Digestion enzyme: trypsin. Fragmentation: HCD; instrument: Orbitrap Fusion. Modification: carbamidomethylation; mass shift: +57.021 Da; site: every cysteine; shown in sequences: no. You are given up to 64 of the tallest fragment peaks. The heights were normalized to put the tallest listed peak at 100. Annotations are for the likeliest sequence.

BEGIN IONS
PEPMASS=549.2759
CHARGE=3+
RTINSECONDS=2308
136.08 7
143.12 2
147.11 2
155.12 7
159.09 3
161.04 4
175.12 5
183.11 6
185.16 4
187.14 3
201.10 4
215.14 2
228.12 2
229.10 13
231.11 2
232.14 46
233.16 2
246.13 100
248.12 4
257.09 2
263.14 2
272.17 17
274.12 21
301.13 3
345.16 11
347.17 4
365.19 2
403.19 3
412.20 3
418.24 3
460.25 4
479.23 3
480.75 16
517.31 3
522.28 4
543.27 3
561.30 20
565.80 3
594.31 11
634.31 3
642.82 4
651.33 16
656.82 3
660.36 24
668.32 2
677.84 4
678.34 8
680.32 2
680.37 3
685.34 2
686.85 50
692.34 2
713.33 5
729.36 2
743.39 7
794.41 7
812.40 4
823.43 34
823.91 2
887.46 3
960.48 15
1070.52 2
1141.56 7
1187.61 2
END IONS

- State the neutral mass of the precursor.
  1644.806 Da, from (m/z − 1.00728) × 3.

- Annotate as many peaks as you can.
  175.12	y(1) +R
232.14	y(2) +G
347.17	y(3) +D
460.25	y(4) +L
561.30	y(5) +T
660.36	y(6) +V
823.43	y(7) +Y
960.48	y(8) +H
480.75	y(8)²⁺
565.80	y(10)²⁺ +GL
1187.61	y(11) +G
594.31	y(11)²⁺
651.33	y(12)²⁺ +N
686.85	y(13)²⁺ +A
743.39	y(14)²⁺ +L
274.12	b(2) +CL
345.16	b(3) +A
412.20	b(8)²⁺
642.82	y(12)-NH3²⁺
677.84	y(13)-H2O²⁺
678.34	y(13)-NH3²⁺
668.32	b(7)-H2O
403.19	b(8)-H2O²⁺
246.13	a(2)
187.14	int(TL-CO)
215.14	int(TL)
263.14	int(YV)
301.13	int(HY)
365.19	int(GGLH)
136.08	immonium Y

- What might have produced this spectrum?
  {"CLANGGLHYVTLDGR": "confident"}